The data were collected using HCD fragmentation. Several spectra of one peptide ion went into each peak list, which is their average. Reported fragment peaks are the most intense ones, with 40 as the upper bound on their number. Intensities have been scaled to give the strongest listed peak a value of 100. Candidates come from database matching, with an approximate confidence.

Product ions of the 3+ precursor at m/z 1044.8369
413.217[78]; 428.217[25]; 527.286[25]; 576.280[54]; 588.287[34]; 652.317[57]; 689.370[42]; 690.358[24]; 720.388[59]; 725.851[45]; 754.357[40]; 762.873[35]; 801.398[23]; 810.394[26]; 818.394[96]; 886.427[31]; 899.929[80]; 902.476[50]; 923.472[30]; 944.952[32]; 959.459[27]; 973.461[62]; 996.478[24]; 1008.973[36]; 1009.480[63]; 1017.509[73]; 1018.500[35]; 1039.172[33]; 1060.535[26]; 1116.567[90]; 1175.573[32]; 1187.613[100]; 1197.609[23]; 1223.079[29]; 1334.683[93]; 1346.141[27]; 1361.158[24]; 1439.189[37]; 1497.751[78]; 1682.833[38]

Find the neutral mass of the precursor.
By the relation M = (m/z − 1.00728) × 3, M is 3131.489 Da.

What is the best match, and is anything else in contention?
#1 KQWHETLHDQFGQYFAVDNVLYHEK 0.99

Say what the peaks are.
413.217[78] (y3); 428.217[25] (VDNV internal); 527.286[25] (?); 576.280[54] (y4); 588.287[34] (b9^2+); 652.317[57] (b10^2+); 689.370[42] (y5); 690.358[24] (?); 720.388[59] (?); 725.851[45] (b11^2+); 754.357[40] (b12^2+); 762.873[35] (?); 801.398[23] (?); 810.394[26] (b6); 818.394[96] (b13^2+); 886.427[31] (?); 899.929[80] (b14^2+); 902.476[50] (y7); 923.472[30] (b7); 944.952[32] (?); 959.459[27] (y23^3+); 973.461[62] (b15^2+); 996.478[24] (?); 1008.973[36] (b16^2+); 1009.480[63] (b16^2+ isotope); 1017.509[73] (y8); 1018.500[35] (y8 isotope); 1039.172[33] (prec-NH3^3+); 1060.535[26] (b8); 1116.567[90] (y9); 1175.573[32] (b9); 1187.613[100] (y10); 1197.609[23] (?); 1223.079[29] (?); 1334.683[93] (y11); 1346.141[27] (?); 1361.158[24] (?); 1439.189[37] (?); 1497.751[78] (y12); 1682.833[38] (y14)